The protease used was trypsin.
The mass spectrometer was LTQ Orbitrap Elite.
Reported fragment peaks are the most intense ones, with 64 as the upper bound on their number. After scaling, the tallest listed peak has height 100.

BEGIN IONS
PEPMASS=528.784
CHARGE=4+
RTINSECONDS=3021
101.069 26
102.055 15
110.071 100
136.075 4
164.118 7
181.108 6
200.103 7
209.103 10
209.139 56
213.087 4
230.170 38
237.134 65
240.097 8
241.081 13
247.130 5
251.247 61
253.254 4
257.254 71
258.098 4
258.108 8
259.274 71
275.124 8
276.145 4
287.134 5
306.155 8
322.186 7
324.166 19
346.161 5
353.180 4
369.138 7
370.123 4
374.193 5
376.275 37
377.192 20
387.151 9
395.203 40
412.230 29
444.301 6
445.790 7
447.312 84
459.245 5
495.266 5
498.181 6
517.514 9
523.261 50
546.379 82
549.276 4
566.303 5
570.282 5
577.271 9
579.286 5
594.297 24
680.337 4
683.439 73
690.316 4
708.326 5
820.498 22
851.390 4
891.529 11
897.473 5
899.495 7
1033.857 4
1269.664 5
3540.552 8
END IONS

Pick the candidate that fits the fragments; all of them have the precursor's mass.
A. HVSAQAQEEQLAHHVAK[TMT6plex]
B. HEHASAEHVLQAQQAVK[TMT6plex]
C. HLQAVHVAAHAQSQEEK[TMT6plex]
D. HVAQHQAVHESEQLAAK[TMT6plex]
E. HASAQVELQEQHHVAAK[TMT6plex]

Choice A (HVSAQAQEEQLAHHVAK[TMT6plex]). How many b and y ions does each candidate match? 11 for A, 2 for B, 1 for C, 3 for D and 5 for E.

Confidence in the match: 0.99
Matched peaks: 101.069 immonium Q, 102.055 immonium E, 110.071 immonium H, 181.108 int. AH-CO, 200.103 int. AQ, 209.103 int. AH, 209.139 a2, 230.170 tag ion, 237.134 b2, 240.097 int. QE-H2O, 247.130 int. HH-CO, 258.108 int. QE, 275.124 int. HH, 287.134 int. SAQ, 306.155 b3-H2O, 322.186 int. LAH, 324.166 b3, 346.161 int. AHH, 369.138 int. QEE-H2O, 374.193 int. HHV, 376.275 y1, 377.192 b4-H2O, 387.151 int. QEE, 395.203 b4, 447.312 y2, 459.245 int. LAHH, 495.266 a5, 523.261 b5, 546.379 y3, 566.303 a6, 577.271 b6-NH3, 594.297 b6, 683.439 y4, 820.498 y5, 891.529 y6